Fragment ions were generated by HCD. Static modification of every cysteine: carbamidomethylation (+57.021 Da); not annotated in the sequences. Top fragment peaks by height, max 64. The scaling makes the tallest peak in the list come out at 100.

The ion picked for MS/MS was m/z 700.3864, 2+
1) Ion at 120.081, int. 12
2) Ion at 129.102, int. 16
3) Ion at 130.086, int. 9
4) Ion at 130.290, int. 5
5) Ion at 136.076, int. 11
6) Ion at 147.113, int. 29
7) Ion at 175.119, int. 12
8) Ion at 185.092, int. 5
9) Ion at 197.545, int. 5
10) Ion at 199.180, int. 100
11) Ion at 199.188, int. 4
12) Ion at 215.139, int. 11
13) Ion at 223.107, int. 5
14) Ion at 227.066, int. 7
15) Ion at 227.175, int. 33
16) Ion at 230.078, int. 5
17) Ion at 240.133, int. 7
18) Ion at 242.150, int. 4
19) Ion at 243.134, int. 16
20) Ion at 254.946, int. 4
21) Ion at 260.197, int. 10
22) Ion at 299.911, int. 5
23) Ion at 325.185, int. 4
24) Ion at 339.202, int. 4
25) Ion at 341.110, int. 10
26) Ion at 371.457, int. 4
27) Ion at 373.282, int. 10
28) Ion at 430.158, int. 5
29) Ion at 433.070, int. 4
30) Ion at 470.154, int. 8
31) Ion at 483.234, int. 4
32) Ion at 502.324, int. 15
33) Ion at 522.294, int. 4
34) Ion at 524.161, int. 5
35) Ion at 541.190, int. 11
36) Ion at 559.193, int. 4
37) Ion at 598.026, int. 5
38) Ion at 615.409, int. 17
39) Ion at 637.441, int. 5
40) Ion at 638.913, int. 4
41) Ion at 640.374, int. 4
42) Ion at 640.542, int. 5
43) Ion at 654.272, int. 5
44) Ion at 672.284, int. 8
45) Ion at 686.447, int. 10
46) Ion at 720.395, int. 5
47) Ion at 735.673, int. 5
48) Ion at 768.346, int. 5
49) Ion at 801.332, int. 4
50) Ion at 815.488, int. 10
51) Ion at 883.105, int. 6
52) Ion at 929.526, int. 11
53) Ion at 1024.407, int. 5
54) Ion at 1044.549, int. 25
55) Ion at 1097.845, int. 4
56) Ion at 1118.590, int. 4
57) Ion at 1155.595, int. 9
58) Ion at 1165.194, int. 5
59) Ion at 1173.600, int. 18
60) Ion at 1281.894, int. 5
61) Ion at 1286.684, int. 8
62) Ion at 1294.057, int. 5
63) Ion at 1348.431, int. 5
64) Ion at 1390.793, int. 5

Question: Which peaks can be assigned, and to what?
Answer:
m/z 129.102: y1-H2O+
m/z 130.086: y1-NH3+
m/z 147.113: y1+
m/z 199.180: a2+
m/z 215.139: internal LE-CO
m/z 227.175: b2+
m/z 230.078: internal N[Deamidated]N
m/z 243.134: internal LE
m/z 260.197: y2+
m/z 373.282: y3+
m/z 430.158: internal N[Deamidated]NEA
m/z 502.324: y4+
m/z 615.409: y5+
m/z 686.447: y6+
m/z 768.346: b7-NH3+
m/z 815.488: y7+
m/z 929.526: y8+
m/z 1044.549: y9+
m/z 1155.595: y10-H2O+
m/z 1173.600: y10+
m/z 1286.684: y11+

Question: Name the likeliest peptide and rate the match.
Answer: ILEN[Deamidated]NEALELLK
Probability correct: 90%
Not ruled out: ILENN[Deamidated]EALELLK [5%]
These differ only in where the modification sits.

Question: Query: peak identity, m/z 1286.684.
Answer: mz=1286.684; ion=y11+; description=the last 11 residues (LENNEALELLK), charge 1+

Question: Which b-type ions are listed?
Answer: b2.